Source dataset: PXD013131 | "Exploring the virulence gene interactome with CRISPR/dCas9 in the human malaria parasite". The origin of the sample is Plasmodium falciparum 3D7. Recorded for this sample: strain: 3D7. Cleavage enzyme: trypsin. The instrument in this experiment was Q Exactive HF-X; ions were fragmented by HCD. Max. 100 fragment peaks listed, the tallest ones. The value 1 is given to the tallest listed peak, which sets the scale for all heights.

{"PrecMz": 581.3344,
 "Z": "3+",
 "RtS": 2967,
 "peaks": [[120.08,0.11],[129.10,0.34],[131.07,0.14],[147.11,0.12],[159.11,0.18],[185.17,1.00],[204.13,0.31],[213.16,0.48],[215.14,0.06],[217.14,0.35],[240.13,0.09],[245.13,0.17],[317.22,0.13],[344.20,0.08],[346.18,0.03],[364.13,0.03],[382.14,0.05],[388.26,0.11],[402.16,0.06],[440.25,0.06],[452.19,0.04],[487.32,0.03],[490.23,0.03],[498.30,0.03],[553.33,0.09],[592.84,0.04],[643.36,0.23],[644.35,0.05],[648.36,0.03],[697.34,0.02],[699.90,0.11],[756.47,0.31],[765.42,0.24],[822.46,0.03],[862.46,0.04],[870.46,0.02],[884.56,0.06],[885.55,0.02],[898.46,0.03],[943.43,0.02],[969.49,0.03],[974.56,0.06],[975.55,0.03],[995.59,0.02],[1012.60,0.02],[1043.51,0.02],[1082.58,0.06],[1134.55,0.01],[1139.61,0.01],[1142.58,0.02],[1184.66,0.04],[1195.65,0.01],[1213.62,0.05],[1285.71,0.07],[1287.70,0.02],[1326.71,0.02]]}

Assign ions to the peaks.
129.10,y1-H2O
147.11,y1
159.11,y3++
185.17,a2
204.13,y2
213.16,b2
215.14,IT internal
217.14,IM-CO internal
245.13,IM internal
317.22,y3
344.20,b3
346.18,MIT internal
388.26,y4
402.16,TGDQ internal
440.25,PTAVA internal
487.32,y5
498.30,y10-NH3++
553.33,PTAVAI internal
592.84,y12++
643.36,y13++
699.90,y14++
756.47,y8
765.42,y15++
884.56,y9
995.59,y10-NH3
1285.71,y13

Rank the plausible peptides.
1. VIMITGDQKPTAVAIGK - very high, 99%

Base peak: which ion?
The ion a2 accounts for m/z 185.17: the first 2 residues (VI), charge 1+, minus CO.

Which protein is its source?
P-type sodium-transporting ATPase4 (ATP4, A0A143ZZK9), residues 771 to 787.